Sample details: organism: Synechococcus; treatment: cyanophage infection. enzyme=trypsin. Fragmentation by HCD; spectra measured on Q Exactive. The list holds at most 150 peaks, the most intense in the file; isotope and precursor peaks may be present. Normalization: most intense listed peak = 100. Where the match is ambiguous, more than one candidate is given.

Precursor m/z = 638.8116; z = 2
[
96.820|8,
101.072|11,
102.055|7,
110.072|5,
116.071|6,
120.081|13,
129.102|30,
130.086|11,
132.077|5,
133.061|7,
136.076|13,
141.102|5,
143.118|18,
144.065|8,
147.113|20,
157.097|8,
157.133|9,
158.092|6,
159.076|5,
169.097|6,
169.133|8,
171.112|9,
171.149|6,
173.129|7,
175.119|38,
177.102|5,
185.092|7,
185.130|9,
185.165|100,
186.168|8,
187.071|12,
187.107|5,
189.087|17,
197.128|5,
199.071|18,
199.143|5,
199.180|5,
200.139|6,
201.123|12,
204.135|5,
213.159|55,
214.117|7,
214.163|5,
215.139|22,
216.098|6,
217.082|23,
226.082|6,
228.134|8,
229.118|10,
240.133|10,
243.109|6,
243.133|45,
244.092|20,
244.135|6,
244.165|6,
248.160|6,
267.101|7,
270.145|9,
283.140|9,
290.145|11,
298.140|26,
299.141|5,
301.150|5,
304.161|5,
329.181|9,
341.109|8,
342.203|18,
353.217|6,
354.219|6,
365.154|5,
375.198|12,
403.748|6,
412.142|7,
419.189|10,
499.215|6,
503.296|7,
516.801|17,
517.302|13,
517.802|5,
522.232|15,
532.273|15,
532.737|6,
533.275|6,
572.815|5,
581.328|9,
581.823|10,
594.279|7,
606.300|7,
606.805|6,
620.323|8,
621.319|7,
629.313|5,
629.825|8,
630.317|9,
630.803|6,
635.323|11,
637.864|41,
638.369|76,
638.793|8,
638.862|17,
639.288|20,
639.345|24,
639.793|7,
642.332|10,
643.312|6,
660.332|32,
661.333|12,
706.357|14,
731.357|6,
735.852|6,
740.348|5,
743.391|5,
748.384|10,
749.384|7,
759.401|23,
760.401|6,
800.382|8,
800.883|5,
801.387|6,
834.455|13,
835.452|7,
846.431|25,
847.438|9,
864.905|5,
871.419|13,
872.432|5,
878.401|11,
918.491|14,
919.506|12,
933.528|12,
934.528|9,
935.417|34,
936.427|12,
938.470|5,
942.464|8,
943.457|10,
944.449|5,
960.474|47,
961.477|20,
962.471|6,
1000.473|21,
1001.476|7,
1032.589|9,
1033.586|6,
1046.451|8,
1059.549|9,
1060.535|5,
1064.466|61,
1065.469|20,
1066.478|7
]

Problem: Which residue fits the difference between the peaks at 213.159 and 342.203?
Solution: The peaks are 129.044 apart, matching glutamate (E) with residue mass 129.043.

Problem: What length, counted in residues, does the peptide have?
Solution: The peptide has 12 residues.

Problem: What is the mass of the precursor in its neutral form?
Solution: 1275.609 Da, calculated as (m/z − 1.00728) × 2.

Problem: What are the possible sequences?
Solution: LVEGGDALM[Oxidation]AER
Est. probability: 95%
Next best: n/a

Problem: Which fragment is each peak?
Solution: 175.12 is y(1) | 304.16 is y(2) | 375.20 is y(3) | 522.23 is y(4) | 635.32 is y(5) | 706.36 is y(6) | 878.40 is y(8) | 935.42 is y(9) | 1064.47 is y(10) | 532.74 is y(10)++ | 213.16 is b(2) | 342.20 is b(3) | 158.09 is y(1)-NH3 | 871.42 is y(9)-CH4SO | 1000.47 is y(10)-CH4SO | 1046.45 is y(10)-H2O | 185.17 is a(2) | 226.08 is int. EGG-H2O | 244.09 is int. EGG | 102.06 is immonium E | 186.17 is a(2) isotope | 214.16 is b(2) isotope | 936.43 is y(9) isotope | 1001.48 is y(10)-CH4SO isotope | 1065.47 is y(10) isotope | 1066.48 is y(10) 2nd isotope
Probably co-isolated: DTVNSVQLEDR, 2+, precursor 638.31. Ions: 217.08 is b(2) | 290.15 is y(2) | 419.19 is y(3) | 532.27 is y(4) | 660.33 is y(5) | 759.40 is y(6) | 846.43 is y(7) | 960.47 is y(8)